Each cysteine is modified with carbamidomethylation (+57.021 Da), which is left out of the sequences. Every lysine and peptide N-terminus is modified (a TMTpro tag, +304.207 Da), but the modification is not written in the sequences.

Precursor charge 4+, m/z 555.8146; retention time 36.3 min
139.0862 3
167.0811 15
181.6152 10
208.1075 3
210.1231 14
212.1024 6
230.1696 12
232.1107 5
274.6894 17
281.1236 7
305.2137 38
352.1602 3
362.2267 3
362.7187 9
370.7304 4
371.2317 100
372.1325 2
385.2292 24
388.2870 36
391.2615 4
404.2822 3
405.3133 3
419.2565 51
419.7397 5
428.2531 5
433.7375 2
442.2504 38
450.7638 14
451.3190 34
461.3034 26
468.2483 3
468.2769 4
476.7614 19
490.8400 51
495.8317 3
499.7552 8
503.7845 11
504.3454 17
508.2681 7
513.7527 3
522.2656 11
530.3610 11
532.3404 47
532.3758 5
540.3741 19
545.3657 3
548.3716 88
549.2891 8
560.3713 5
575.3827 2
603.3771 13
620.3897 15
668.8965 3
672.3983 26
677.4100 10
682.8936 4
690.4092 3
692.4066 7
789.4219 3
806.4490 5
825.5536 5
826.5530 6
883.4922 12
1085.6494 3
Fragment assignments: internal PN = 212.1024, y2^2 = 274.6894, tag ion = 305.2137, internal PNC = 372.1325, a1 = 391.2615, b1 = 419.2565, y1 = 451.3190, y3^2 = 490.8400, a2 = 504.3454, y2-H2O = 530.3610, b2 = 532.3404, internal VK = 532.3758, y4^2 = 540.3741, y2 = 548.3716, a3 = 575.3827, b3 = 603.3771, y5^2 = 620.3897, y6-NH3^2 = 668.8965, b4-H3PO4 = 672.3983, y6^2 = 677.4100, internal CVK = 692.4066, internal NCVK = 806.4490, b6-H3PO4 = 883.4922
Peptide: NLAS[Phospho]PNCVKPK
How sure: very strong
Modifications: phosphorylation on S4; Mass error: -1.2 ppm; Intensity explained: 52%; Bonds covered: 9 of 10; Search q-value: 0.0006; Protein: E3 ubiquitin-protein ligase Praja-1 (PJA1, Q8NG27); Residues: 262-272; Protein's organism: Homo sapiens; Order taken from the database: S4-P5

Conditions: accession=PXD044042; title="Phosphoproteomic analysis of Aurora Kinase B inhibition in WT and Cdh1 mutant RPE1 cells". The sample originates from Homo sapiens. Sample details: strain: RPE1; material: cells; tmt mix: wild type and Cdh1 mutant, barasertib and untreated. Proteolysis: trypsin. Recorded with HCD fragmentation (instrument: Orbitrap Eclipse).